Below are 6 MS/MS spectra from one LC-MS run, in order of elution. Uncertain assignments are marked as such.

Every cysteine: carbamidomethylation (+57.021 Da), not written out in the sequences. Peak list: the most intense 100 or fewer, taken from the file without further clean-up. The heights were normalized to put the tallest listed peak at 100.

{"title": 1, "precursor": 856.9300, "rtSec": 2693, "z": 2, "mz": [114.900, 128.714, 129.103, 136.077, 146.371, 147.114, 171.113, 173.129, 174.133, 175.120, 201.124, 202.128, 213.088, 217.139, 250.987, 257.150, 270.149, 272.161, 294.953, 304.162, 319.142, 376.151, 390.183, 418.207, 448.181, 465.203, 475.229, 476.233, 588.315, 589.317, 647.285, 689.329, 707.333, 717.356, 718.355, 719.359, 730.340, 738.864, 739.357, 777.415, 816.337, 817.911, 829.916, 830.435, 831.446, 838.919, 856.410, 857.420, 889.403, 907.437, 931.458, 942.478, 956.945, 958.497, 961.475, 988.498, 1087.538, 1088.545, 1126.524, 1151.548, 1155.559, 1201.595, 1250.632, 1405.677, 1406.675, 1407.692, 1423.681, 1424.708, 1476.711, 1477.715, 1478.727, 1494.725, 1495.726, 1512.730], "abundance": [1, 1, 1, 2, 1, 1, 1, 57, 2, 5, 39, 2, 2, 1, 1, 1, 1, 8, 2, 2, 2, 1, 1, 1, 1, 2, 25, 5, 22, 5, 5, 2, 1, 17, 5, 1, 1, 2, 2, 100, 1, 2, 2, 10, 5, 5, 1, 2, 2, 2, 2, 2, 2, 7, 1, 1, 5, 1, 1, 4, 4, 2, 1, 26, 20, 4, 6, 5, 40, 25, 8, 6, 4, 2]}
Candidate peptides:
* [Acetyl]-VAWLNEQLELGNER, strong
Error: -4.4 ppm; Bond coverage: 10 of 13; Neutral mass: 1711.845 Da
Annotated peaks: y1 (175.120), y2 (304.162), y3 (418.207), y4 (475.229), y5 (588.315), y6 (717.356), y7 (830.435), y8 (958.497), y9 (1087.538), y10 (1201.595), y4 M+1 (476.233), y5 M+1 (589.317), y6 M+1 (718.355), y6 M+2 (719.359), y7 M+1 (831.446), y9 M+1 (1088.545)

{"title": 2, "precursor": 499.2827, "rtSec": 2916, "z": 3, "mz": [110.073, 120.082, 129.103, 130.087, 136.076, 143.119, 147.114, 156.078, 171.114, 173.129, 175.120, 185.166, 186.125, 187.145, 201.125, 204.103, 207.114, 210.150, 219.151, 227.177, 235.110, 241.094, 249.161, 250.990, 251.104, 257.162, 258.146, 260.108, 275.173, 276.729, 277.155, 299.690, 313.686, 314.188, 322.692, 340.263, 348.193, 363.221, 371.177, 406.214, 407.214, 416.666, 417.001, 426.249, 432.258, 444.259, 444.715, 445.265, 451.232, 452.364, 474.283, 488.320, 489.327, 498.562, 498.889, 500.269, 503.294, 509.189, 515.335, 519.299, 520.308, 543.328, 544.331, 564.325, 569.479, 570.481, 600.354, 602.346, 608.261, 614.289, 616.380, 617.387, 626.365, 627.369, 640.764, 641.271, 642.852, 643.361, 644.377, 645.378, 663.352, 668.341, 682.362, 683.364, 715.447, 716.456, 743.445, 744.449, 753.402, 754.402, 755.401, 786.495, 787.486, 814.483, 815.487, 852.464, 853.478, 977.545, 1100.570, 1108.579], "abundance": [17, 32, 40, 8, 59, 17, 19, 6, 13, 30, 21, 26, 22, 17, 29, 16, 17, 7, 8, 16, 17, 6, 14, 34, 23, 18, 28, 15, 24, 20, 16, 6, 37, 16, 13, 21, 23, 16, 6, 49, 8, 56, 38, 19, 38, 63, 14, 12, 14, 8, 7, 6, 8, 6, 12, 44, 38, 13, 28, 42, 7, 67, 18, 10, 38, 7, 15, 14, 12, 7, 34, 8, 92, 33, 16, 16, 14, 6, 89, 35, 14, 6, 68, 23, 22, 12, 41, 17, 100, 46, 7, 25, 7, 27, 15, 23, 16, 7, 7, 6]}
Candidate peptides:
* RSVTVTVAYLMQK, very strong
Error: +2.3 ppm; Bond coverage: 9 of 12; Neutral mass: 1494.826 Da
Annotated peaks: y1 (147.114), y2 (275.173), y3 (406.214), y4 (519.299), y5 (682.362), y6 (753.402), y7 (852.464), b4 (444.259), b5 (543.328), b6 (644.377), b6++ (322.692), b7 (743.445), b8 (814.483), b9 (977.545), y1-H2O (129.103), y1-NH3 (130.087), y2-H2O (257.162), y2-NH3 (258.146), b4-H2O (426.249), b6-H2O (626.365), b6-H2O++ (313.686), b7-H2O++ (363.221), a5 (515.335), a6 (616.380), a7 (715.447), internal VA-CO (143.119), internal VA (171.114), internal VT-CO (173.129), internal VT (201.125), internal AY-CO (207.114), internal AY (235.110), internal YL-CO (249.161), internal MQ (260.108), internal YL (277.155), internal AYL (348.193), Imm-Y (136.076), b6-H2O++ M+1 (314.188), y3 M+1 (407.214), b4 M+1 (445.265), b5 M+1 (544.331), a6 M+1 (617.387), b6-H2O M+1 (627.369), b6 M+1 (645.378), y5 M+1 (683.364), a7 M+1 (716.456), b7 M+1 (744.449), y6 M+1 (754.402), y6 M+2 (755.401), b8 M+1 (815.487)

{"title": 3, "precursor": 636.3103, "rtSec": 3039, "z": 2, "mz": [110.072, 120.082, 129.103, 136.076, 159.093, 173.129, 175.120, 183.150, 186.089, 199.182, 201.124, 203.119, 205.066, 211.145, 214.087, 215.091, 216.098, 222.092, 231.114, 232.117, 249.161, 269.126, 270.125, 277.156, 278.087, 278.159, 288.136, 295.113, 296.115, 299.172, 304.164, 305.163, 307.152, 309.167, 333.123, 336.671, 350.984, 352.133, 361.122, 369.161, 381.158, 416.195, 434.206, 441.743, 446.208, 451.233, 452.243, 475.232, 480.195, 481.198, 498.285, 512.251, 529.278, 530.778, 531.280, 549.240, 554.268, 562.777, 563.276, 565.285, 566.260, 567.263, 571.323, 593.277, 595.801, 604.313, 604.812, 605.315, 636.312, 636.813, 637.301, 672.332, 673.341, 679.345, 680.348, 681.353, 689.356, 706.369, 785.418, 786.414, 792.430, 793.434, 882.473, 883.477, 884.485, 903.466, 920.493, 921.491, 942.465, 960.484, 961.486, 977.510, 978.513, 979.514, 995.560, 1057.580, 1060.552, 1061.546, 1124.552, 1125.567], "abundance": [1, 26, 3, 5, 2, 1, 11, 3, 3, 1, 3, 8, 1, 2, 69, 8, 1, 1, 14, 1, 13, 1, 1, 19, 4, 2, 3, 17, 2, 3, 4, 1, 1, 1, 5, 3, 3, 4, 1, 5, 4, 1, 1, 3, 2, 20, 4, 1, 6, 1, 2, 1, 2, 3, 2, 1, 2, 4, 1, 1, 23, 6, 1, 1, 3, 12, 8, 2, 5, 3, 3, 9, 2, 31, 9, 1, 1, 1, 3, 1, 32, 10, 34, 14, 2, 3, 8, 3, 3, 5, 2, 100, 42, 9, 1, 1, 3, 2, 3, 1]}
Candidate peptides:
* FM[Oxidation]GQLLDFER, very strong
Error: +3.5 ppm; Bond coverage: 9 of 9; Neutral mass: 1270.606 Da
Annotated peaks: y1 (175.120), y2 (304.164), y3 (451.233), y4 (566.260), y5 (679.345), y6 (792.430), y7 (920.493), y8 (977.510), y9 (1124.552), y9++ (562.777), b2 (295.113), b3 (352.133), b4 (480.195), b5 (593.277), b6 (706.369), y3-NH3 (434.206), y7-NH3 (903.466), y8-NH3 (960.484), y9-CH4SO (1060.552), y9-CH4SO++ (530.778), y9-NH3++ (554.268), b2-CH4SO (231.114), b3-CH4SO (288.136), b4-CH4SO (416.195), b5-CH4SO (529.278), a5 (565.285), p-CH4SO++ (604.313), p++ (636.312), internal GQ (186.089), internal M[Oxidation]G (205.066), internal GQL (299.172), internal M[Oxidation]GQ (333.123), internal M[Oxidation]GQL (446.208), Imm-F (120.082), b2-CH4SO M+1 (232.117), b2 M+1 (296.115), b4 M+1 (481.198), y9-CH4SO++ M+1 (531.280), y9++ M+1 (563.276), y4 M+1 (567.263), p-CH4SO++ M+1 (604.812), p-CH4SO++ M+2 (605.315), p++ M+1 (636.813), y5 M+1 (680.348), y5 M+2 (681.353), y6 M+1 (793.434), y7 M+1 (921.491), y8-NH3 M+1 (961.486), y8 M+1 (978.513), y8 M+2 (979.514), y9-CH4SO M+1 (1061.546)

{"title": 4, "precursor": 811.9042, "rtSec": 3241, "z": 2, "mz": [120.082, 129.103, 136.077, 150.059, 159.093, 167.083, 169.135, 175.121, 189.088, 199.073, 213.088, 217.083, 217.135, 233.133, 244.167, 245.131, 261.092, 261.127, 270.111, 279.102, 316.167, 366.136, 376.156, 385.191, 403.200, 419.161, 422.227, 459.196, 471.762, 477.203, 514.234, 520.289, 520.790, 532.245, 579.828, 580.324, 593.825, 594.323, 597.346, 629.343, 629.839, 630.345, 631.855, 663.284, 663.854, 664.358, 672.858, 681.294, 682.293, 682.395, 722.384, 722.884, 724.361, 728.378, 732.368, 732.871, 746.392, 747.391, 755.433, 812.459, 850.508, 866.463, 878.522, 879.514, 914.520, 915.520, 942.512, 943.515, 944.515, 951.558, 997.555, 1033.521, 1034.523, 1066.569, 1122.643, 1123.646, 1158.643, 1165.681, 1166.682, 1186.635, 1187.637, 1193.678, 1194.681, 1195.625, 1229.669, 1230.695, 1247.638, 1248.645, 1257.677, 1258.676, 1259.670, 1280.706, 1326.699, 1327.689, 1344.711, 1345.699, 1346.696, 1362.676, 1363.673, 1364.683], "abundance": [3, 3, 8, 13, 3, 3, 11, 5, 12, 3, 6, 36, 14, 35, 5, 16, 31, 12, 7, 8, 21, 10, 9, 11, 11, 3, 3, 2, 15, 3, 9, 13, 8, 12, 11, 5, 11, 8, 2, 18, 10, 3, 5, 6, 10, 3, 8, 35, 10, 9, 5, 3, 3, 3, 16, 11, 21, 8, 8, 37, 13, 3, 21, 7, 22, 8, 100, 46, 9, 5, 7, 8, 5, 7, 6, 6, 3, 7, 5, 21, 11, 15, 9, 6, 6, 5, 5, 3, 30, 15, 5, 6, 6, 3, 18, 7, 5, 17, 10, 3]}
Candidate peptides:
* M[Oxidation]IDTLRPVPFASEM, very strong
Error: +5.8 ppm; Bond coverage: 12 of 13; Neutral mass: 1621.794 Da
Annotated peaks: y1 (150.059), y2 (279.102), y3 (366.136), y6 (681.294), y9 (1033.521), y11 (1247.638), y12 (1362.676), b2 (261.127), b3 (376.156), b4 (477.203), b6 (746.392), b7++ (422.227), b8 (942.512), b8++ (471.762), b9++ (520.289), b10 (1186.635), b10++ (593.825), b11 (1257.677), b11++ (629.343), b12 (1344.711), b12++ (672.858), y2-H2O (261.092), y4-H2O (419.161), y6-H2O (663.284), b4-H2O (459.196), b6-CH4SO (682.395), b6-H2O (728.378), b10-CH4SO (1122.643), b11-CH4SO (1193.678), b12-CH4SO (1280.706), b12-H2O (1326.699), b12-H2O++ (663.854), a2 (233.133), a8 (914.520), a10 (1158.643), internal DT-CO (189.088), internal DT-H2O (199.073), internal DT (217.083), internal PF-CO (217.135), internal PF (245.131), internal PFA (316.167), internal PFAS (403.200), internal PFASE (532.245), Imm-F (120.082), b9++ M+1 (520.790), b10++ M+1 (594.323), b11++ M+1 (629.839), b11++ M+2 (630.345), b12-H2O++ M+1 (664.358), y6 M+1 (682.293), b6 M+1 (747.391), a8 M+1 (915.520), b8 M+1 (943.515), b8 M+2 (944.515), y9 M+1 (1034.523), b10-CH4SO M+1 (1123.646), b10 M+1 (1187.637), b11-CH4SO M+1 (1194.681), y11 M+1 (1248.645), b11 M+1 (1258.676), b11 M+2 (1259.670), y12 M+1 (1363.673), y12 M+2 (1364.683)

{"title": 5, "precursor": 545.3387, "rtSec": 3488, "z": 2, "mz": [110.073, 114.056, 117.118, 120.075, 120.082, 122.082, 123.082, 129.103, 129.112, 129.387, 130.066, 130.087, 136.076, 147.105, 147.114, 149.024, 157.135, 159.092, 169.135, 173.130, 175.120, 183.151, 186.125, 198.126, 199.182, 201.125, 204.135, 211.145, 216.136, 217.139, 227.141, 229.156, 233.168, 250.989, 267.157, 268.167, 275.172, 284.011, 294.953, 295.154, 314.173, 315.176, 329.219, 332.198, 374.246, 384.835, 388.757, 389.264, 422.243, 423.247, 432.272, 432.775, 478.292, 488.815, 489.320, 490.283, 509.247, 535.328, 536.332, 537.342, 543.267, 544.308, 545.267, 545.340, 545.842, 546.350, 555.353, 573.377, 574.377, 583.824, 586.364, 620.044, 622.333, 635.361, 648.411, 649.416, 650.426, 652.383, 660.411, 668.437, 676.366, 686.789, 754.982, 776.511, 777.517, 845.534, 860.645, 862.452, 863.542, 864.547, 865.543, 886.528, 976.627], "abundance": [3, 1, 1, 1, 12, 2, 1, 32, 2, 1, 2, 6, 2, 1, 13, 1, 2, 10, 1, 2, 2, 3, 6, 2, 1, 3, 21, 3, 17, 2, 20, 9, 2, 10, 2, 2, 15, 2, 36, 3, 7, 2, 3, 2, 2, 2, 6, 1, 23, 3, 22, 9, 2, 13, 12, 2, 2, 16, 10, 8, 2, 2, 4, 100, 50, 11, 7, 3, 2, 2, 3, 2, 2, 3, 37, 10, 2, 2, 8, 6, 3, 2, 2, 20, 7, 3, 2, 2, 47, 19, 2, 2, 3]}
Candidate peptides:
* ILSKLLM[Oxidation]QK, weak
Neutral mass: 1088.663 Da
Annotated peaks: y1 (147.114), y2 (275.172), y1-H2O (129.103), y1-NH3 (130.087), a2 (199.182), p++ (545.340), p++ M+1 (545.842)

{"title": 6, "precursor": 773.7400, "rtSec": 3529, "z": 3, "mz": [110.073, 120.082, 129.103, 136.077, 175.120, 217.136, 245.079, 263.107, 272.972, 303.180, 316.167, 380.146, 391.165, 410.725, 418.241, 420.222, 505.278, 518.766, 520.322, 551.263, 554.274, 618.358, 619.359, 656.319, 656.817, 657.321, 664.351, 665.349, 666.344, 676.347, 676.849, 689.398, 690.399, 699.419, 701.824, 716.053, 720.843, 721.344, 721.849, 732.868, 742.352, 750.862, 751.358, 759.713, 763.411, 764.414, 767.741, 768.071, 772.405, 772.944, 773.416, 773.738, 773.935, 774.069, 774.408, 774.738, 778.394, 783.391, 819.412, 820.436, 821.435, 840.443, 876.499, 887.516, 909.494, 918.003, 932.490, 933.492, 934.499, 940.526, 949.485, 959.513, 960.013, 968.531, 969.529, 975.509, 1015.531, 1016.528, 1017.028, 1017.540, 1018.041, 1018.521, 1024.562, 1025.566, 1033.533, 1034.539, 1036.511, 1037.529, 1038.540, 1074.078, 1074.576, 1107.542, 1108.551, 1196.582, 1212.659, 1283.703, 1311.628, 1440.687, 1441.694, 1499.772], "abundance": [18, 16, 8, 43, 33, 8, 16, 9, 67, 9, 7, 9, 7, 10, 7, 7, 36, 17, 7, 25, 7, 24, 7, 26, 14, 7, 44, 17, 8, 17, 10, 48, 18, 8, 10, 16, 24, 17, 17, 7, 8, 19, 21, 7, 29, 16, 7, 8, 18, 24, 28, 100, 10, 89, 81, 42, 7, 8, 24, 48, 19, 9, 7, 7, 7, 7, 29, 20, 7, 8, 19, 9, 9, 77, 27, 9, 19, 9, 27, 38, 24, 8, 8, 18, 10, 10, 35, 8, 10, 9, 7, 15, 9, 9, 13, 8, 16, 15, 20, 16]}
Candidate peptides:
* [Acetyl]-MIDTLRPVPFASEMAISKTVA, strong
Error: -1.4 ppm; Bond coverage: 8 of 20; Neutral mass: 2318.198 Da
Annotated peaks: y9 (949.485), y10++ (518.766), y13++ (676.347), y18++ (959.513), y19++ (1017.028), b8 (968.531), b10 (1212.659), b11 (1283.703), b13 (1499.772), b18++ (1015.531), y9-NH3 (932.490), y10-H2O (1018.521), p-H2O+++ (767.741), internal PFA (316.167), Imm-F (120.082), y13++ M+1 (676.849), p-H2O+++ M+1 (768.071), y9-NH3 M+1 (933.492), y9-NH3 M+2 (934.499), y18++ M+1 (960.013), b8 M+1 (969.529)

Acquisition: organism=Homo sapiens. Note that fragmentation was by HCD.